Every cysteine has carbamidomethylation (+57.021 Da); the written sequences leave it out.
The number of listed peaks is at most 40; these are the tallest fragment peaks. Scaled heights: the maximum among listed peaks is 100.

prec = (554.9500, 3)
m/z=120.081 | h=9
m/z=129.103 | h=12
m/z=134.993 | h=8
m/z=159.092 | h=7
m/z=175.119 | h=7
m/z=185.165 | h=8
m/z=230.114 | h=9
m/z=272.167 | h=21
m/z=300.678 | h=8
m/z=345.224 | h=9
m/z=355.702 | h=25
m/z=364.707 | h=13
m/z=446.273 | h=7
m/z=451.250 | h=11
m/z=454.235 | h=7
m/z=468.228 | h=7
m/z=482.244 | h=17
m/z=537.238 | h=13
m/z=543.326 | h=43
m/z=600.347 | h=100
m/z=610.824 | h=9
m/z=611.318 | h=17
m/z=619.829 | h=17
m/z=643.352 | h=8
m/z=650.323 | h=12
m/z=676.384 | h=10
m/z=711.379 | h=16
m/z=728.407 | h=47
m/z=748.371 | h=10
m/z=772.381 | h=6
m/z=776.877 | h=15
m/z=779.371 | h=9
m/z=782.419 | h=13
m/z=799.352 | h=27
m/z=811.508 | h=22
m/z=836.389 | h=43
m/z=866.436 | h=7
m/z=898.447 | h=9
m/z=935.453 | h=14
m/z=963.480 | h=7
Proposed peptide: IFEM(ox)LEGVQGPTAVR 0.90
Modifications: oxidation on M4
Chemical formula: C73H119N19O23S
Intensity explained: 60%
Neutral mass: 1661.828 Da
Fragment annotation:
* 120.081 = F immonium
* 175.119 = y(1)
* 272.167 = y(5)^2+
* 300.678 = y(6)^2+
* 345.224 = y(3)
* 355.702 = y(7)-18^2+
* 364.707 = y(7)^2+
* 446.273 = y(4)
* 537.238 = b(4)
* 543.326 = y(5)
* 600.347 = y(6)
* 650.323 = b(5)
* 711.379 = y(7)-17
* 728.407 = y(7)
* 779.371 = b(6)
* 836.389 = b(7)
* 935.453 = b(8)

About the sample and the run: The specimen is from Homo sapiens. The sample was digested using trypsin. The peptide ions were fragmented by HCD.